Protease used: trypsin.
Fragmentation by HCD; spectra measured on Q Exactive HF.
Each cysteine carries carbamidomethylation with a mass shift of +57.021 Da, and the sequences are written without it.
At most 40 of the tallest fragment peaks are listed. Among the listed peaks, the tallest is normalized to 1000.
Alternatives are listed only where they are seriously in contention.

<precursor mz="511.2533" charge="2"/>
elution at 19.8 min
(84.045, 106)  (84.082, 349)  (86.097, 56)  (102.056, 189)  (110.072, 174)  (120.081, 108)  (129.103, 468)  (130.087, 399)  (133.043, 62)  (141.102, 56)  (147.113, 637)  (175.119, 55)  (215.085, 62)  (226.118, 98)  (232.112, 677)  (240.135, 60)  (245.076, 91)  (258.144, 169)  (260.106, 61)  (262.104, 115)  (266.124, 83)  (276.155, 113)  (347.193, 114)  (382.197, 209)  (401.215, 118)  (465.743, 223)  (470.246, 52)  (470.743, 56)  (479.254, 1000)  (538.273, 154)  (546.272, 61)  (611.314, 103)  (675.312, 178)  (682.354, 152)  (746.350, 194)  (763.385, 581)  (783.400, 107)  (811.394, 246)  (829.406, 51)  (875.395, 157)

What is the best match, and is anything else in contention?
1. M(ox)RLEEAEK | near certain

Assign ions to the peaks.
84.045: immonium E-H2O
84.082: immonium K-NH3
86.097: immonium L/I
102.056: immonium E
129.103: y1-H2O
130.087: y1-NH3
147.113: y1
258.144: y2-H2O
276.155: y2
347.193: y3
479.254: parent-CH4SO^2+
546.272: b4
611.314: b5-CH4SO
675.312: b5
682.354: b6-CH4SO
746.350: b6
811.394: b7-CH4SO
875.395: b7

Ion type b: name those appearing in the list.
b4, b5, b6 and b7.

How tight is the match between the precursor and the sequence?
By calculation the m/z is 511.2528, which means an error of +1.0 ppm.

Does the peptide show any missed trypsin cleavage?
missed=1; after R2.